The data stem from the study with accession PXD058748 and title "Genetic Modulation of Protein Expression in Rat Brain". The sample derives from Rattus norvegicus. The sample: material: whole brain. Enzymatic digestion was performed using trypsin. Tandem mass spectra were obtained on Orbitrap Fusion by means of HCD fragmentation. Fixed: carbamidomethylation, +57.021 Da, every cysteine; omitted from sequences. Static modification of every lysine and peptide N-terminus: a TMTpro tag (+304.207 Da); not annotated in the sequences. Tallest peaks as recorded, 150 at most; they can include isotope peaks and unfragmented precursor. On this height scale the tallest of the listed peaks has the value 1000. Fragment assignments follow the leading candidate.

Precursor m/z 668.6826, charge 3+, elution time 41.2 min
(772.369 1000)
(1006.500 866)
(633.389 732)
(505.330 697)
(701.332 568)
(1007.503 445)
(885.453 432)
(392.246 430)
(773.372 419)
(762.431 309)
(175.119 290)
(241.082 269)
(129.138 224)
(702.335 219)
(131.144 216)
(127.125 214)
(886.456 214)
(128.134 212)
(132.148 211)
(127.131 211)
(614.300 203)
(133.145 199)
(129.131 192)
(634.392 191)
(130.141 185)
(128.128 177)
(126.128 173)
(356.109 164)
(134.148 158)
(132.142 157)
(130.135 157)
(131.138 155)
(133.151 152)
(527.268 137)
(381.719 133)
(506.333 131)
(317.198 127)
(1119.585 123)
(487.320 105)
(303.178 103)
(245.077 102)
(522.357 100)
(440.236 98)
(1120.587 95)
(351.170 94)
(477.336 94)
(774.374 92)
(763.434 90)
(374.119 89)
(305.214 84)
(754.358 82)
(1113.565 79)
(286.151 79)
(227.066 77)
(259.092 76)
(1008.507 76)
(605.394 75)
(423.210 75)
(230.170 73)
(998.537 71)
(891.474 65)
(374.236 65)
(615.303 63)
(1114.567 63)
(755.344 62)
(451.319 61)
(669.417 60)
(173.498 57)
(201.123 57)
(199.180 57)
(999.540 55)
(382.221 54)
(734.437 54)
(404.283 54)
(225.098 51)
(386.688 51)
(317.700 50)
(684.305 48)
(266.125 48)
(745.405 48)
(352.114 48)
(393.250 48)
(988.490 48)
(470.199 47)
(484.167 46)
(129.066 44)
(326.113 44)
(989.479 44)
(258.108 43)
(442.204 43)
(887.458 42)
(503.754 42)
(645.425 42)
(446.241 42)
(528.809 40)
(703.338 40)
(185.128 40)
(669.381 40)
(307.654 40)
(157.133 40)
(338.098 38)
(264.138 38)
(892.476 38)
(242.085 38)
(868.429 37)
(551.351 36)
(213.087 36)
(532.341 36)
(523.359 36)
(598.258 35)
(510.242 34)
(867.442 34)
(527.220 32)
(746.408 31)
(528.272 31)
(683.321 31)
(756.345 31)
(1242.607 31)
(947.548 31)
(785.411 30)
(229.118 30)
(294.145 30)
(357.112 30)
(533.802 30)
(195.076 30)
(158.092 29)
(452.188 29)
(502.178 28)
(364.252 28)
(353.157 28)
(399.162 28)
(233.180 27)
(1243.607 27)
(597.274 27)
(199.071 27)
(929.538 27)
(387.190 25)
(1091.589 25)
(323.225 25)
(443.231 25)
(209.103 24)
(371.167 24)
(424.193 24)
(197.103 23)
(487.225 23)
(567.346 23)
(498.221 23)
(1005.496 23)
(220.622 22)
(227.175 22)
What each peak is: 175.119 is y1 +R; 303.178 is y2 +Q; 440.236 is y3 +H; 220.622 is y3^2; 527.268 is y4 +S; 264.138 is y4^2; 614.300 is y5 +S; 307.654 is y5^2; 701.332 is y6 +S; 351.170 is y6^2; 772.369 is y7 +A; 386.688 is y7^2; 885.453 is y8 +L; 443.231 is y8^2; 998.537 is y9 +L; 1113.565 is y10 +D; 1242.607 is y11 +E; 392.246 is b1 +S; 505.330 is b2 +L; 633.389 is b3 +Q; 762.431 is b4 +E; 891.474 is b5 +E; 1006.500 is b6 +D; 1119.585 is b7 +L; 158.092 is y1-17; 286.151 is y2-17; 423.210 is y3-17; 510.242 is y4-17; 597.274 is y5-17; 683.321 is y6-18; 684.305 is y6-17; 754.358 is y7-18; 755.344 is y7-17; 867.442 is y8-18; 868.429 is y8-17; 487.320 is b2-18; 745.405 is b4-17; 988.490 is b6-18; 989.479 is b6-17; 364.252 is a1; 477.336 is a2; 605.394 is a3; 734.437 is a4; 1091.589 is a7; 157.133 is int LA-28; 185.128 is int LA; 197.103 is int SH-28; 199.180 is int LL-28; 201.123 is int DL-28; 225.098 is int SH; 227.066 is int ED-18; 227.175 is int LL; 229.118 is int DL; 241.082 is int EE-18; 245.077 is int ED; 258.108 is int QE; 259.092 is int EE; 266.125 is int HQ; 353.157 is int SHQ; 356.109 is int EED-18; 374.119 is int EED; 399.162 is int SSSH; 502.178 is int QEED; 305.214 is whole tag; 126.128 is tag reporter; 127.125 is tag reporter; 127.131 is tag reporter; 128.128 is tag reporter; 128.134 is tag reporter; 129.131 is tag reporter; 129.138 is tag reporter; 130.135 is tag reporter; 130.141 is tag reporter; 131.138 is tag reporter; 131.144 is tag reporter; 132.142 is tag reporter; 132.148 is tag reporter; 133.145 is tag reporter; 133.151 is tag reporter; 134.148 is tag reporter; 242.085 is int EE-18 iso1; 357.112 is int EED-18 iso1; 387.190 is y7^2 iso1; 393.250 is b1 iso1; 506.333 is b2 iso1; 528.272 is y4 iso1; 615.303 is y5 iso1; 634.392 is b3 iso1; 702.335 is y6 iso1; 703.338 is y6 iso2; 746.408 is b4-17 iso1; 756.345 is y7-17 iso1; 763.434 is b4 iso1; 773.372 is y7 iso1; 774.374 is y7 iso2; 886.456 is y8 iso1; 887.458 is y8 iso2; 892.476 is b5 iso1; 999.540 is y9 iso1; 1007.503 is b6 iso1; 1008.507 is b6 iso2; 1114.567 is y10 iso1; 1120.587 is b7 iso1; 1243.607 is y11 iso1
Hits:
1) SLQEEDLLASSSHQR	0.99
Molecular formula: C77[13C]7H139N23[15N]2O31 | Precursor error: +0.8 ppm | Bonds covered: 14 of 14 | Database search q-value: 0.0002